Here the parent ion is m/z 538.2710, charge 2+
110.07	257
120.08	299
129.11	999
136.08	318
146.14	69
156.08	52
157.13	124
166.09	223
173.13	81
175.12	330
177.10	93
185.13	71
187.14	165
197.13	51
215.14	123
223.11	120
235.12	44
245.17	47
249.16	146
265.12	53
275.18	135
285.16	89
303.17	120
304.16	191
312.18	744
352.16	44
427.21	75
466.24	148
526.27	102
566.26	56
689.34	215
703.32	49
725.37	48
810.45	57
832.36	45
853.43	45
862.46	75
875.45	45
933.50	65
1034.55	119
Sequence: LAQAHGFQGF - 70% or none of these - 30%
Precursor neutral mass: 1074.527 Da
Explained peaks:
110.07	257 "imm. H"
120.08	299 "imm. F"
129.11	999 "unassigned"
136.08	318 "unassigned"
146.14	69 "unassigned"
156.08	52 "unassigned"
157.13	124 "a2"
166.09	223 "y1"
173.13	81 "unassigned"
175.12	330 "unassigned"
177.10	93 "unassigned"
185.13	71 "b2"
187.14	165 "unassigned"
197.13	51 "unassigned"
215.14	123 "unassigned"
223.11	120 "y2"
235.12	44 "unassigned"
245.17	47 "unassigned"
249.16	146 "unassigned"
265.12	53 "unassigned"
275.18	135 "unassigned"
285.16	89 "unassigned"
303.17	120 "unassigned"
304.16	191 "unassigned"
312.18	744 "unassigned"
352.16	44 "unassigned"
427.21	75 "unassigned"
466.24	148 "unassigned"
526.27	102 "unassigned"
566.26	56 "unassigned"
689.34	215 "unassigned"
703.32	49 "unassigned"
725.37	48 "b7"
810.45	57 "unassigned"
832.36	45 "unassigned"
853.43	45 "b8"
862.46	75 "unassigned"
875.45	45 "unassigned"
933.50	65 "unassigned"
1034.55	119 "unassigned"

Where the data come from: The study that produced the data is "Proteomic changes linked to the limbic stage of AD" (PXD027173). The sample was obtained from Homo sapiens. Postmortem brain regions affected in the limbic stage of Alzheimer's disease (Braak III-IV) were compared with control brains by global proteomics, acetylation stoichiometry and phosphoproteomics. The regions are total hippocampus, CA1, entorhinal cortex and perirhinal cortex. Only 7 runs are deposited here, all from Alzheimer's disease tissue, mostly phosphoproteome runs. Experimental condition: material: brain tissue, entorhinal cortex; clinical group: Alzheimer's disease (Braak stage III-IV); extract: NAS-d3 chemical acetylation, unenriched peptides (global proteome and acetylome). Enzyme used for proteolysis: trypsin. Which instrument and fragmentation? Q Exactive HF and HCD.